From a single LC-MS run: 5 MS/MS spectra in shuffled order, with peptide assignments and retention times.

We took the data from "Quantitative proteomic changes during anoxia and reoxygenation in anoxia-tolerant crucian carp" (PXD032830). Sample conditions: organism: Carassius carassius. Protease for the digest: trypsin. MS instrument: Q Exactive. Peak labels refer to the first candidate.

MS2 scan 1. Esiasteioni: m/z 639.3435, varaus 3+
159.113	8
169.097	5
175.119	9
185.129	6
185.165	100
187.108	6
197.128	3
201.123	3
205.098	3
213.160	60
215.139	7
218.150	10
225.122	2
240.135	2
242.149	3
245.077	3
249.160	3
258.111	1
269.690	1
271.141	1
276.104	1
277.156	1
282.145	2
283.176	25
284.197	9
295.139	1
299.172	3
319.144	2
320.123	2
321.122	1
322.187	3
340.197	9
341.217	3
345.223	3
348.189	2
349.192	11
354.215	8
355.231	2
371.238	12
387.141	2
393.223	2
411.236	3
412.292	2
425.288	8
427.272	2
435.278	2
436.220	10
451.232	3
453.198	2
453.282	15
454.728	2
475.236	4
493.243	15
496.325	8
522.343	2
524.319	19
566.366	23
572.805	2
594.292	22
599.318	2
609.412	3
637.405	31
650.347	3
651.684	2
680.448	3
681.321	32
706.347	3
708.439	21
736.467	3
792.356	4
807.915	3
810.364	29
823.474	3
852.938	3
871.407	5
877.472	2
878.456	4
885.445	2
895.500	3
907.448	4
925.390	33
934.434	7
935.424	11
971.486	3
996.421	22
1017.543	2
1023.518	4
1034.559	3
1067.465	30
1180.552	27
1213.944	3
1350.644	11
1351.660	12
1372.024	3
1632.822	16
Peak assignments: internal-AP at 169.097 | internal-LA at 185.129 | a2 at 185.165 | y2-NH3 at 201.123 | b2 at 213.160 | y2 at 218.150 | internal-DE at 245.077 | internal-PGK at 283.176 | b3 at 284.197 | internal-PGKG at 340.197 | y3 at 349.192 | internal-APGK at 354.215 | internal-GILA at 355.231 | internal-KGIL at 412.292 | y4 at 436.220 | internal-PGKGI at 453.282 | y5-H2O at 475.236 | y5 at 493.243 | b11++ at 496.325 | b6 at 566.366 | y6 at 594.292 | y7 at 681.321 | b8 at 736.467 | y8-H2O at 792.356 | y17-H2O++ at 807.915 | y8 at 810.364 | y9 at 925.390 | y10 at 996.421 | y11 at 1067.465 | y12 at 1180.552 | y14 at 1350.644 | y17 at 1632.822
Sequence: IVAPGKGILAADESTGSMAK 99%
Eluted at 50.7 min

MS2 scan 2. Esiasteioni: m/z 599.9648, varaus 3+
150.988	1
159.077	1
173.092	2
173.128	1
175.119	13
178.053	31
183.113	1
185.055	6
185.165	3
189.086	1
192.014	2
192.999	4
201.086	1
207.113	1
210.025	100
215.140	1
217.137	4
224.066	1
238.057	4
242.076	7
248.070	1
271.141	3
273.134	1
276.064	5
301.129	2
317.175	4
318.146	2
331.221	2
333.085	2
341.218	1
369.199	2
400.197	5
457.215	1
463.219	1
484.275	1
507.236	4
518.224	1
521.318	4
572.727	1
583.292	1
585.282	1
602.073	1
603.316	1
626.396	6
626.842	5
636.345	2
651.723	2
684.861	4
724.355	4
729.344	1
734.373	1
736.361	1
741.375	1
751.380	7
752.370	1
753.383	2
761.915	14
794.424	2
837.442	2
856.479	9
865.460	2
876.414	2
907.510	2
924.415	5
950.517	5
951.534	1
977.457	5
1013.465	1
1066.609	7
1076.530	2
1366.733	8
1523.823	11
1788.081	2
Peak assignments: y1 at 175.119 | a2 at 248.070 | b2 at 276.064 | y2 at 331.221 | b3 at 333.085 | y8++ at 484.275 | y10++ at 626.842 | y6 at 741.375 | y13++ at 761.915 | y8-NH3 at 950.517 | y9 at 1066.609 | y11 at 1366.733
Sequence: DC[Carbamidomethyl]GVNWVILGHSERR 99%
Eluted at 59.6 min

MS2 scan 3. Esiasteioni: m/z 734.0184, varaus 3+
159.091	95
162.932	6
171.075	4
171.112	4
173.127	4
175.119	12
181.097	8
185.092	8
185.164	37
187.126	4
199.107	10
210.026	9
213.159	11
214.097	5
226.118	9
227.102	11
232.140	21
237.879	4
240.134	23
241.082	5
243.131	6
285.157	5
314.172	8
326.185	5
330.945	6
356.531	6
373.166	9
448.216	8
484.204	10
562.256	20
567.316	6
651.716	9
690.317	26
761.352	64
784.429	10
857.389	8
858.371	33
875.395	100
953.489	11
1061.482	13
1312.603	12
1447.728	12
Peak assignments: imm. W at 159.091 | y1 at 175.119 | y3++ at 181.097 | a2 at 185.164 | internal-PE-CO at 199.107 | b2 at 213.159 | internal-PE at 227.102 | y2 at 232.140 | internal-LE at 243.131 | internal-WW at 373.166 | y4 at 448.216 | internal-PEEQ at 484.204 | y5 at 562.256 | y6 at 690.317 | y7 at 761.352 | y8-H2O at 857.389 | y8-NH3 at 858.371 | y8 at 875.395 | b8 at 953.489 | y9 at 1061.482
Sequence: VLEKPEEQWWNAQNSEGR 99%
Eluted at 61.0 min

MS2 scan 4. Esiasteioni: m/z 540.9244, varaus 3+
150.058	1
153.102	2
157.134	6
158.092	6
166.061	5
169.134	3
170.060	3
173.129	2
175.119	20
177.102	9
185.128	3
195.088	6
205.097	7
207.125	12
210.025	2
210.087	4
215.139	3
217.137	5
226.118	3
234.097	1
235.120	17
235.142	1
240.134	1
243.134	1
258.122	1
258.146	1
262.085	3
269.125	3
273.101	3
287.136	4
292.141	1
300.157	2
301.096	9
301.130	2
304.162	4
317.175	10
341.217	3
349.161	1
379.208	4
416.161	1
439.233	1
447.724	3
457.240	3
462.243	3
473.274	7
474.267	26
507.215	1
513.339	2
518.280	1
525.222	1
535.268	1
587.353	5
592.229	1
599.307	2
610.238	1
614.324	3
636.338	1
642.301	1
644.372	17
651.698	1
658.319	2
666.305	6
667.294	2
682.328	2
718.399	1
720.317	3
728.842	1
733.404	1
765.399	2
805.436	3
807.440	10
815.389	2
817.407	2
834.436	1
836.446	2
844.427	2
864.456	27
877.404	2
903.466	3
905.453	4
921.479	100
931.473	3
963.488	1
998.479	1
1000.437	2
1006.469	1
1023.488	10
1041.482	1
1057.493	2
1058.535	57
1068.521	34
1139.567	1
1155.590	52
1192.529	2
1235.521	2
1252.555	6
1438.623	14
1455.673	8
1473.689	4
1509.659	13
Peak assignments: y1-NH3 at 158.092 | y1 at 175.119 | a2 at 177.102 | internal-HG at 195.088 | b2 at 205.097 | internal-PH-CO at 207.125 | internal-LE-CO at 215.139 | internal-PH at 235.120 | internal-LE at 243.134 | internal-TC[Carbamidomethyl] at 262.085 | y2-NH3 at 287.136 | internal-PHG at 292.141 | internal-GLE at 300.157 | y2 at 304.162 | internal-GLGL at 341.217 | internal-PHGG at 349.161 | internal-GTC[Carbamidomethyl]P at 416.161 | y4-NH3 at 457.240 | y4 at 474.267 | y5 at 587.353 | y6 at 644.372 | y12++ at 658.319 | y14-NH3++ at 728.842 | y7 at 807.440 | y8 at 864.456 | y9-H2O at 903.466 | y9 at 921.479 | y10 at 1058.535 | y11 at 1155.590 | y14-H2O at 1455.673 | y14 at 1473.689
Sequence: FGTC[Carbamidomethyl]PHGGYGLGLER 99%
Eluted at 47.3 min

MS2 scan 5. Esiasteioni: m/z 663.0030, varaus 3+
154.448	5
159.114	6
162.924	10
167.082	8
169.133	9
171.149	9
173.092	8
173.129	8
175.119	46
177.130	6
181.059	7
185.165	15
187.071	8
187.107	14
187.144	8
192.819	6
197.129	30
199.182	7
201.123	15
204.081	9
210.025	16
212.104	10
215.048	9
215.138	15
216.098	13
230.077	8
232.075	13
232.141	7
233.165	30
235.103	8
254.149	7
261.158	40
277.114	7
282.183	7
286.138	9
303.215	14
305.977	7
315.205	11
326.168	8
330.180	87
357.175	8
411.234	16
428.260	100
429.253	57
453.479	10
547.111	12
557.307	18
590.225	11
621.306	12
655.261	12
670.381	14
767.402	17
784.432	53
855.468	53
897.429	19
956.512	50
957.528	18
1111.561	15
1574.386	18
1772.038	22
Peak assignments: y1 at 175.119 | a2 at 204.081 | b2 at 232.075 | y2 at 232.141 | internal-PVG at 254.149 | internal-EPV at 326.168 | internal-NIE at 357.175 | y4-NH3 at 411.234 | y4 at 428.260 | y5 at 557.307 | b6 at 590.225 | y6 at 670.381 | y7-NH3 at 767.402 | y7 at 784.432 | y8 at 855.468 | y9 at 956.512
Sequence: AC[Carbamidomethyl]ADATLSQITANIEPVGR 99%
Eluted at 101.1 min